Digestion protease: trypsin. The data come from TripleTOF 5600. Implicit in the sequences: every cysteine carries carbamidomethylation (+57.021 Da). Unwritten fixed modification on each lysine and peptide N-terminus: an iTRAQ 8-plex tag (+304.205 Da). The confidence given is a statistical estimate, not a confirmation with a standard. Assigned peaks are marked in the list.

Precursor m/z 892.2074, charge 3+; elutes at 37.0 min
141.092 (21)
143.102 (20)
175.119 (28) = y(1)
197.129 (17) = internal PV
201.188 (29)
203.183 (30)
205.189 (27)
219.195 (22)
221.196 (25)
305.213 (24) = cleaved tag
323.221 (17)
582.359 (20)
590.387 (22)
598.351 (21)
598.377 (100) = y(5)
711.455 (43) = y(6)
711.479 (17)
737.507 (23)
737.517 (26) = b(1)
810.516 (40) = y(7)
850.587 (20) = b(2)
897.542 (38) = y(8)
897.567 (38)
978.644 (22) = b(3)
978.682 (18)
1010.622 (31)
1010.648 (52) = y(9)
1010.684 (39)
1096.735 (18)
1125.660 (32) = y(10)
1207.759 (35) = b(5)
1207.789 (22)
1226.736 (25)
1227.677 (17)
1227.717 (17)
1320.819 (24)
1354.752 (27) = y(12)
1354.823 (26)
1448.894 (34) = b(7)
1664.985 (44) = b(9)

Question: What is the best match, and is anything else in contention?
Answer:
#1 KIQTQLQTDLSVIPVINR, confident, 99%

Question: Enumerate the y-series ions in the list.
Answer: y1, y5, y6, y7, y8, y9, y10 and y12.

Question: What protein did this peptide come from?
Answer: Aminopeptidase N (ANPEP, P79171), residues 642 to 659.

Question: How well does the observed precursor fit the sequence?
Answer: Expected m/z 892.2074; deviation 0.0 ppm.

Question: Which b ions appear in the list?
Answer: b1, b2, b3, b5, b7 and b9.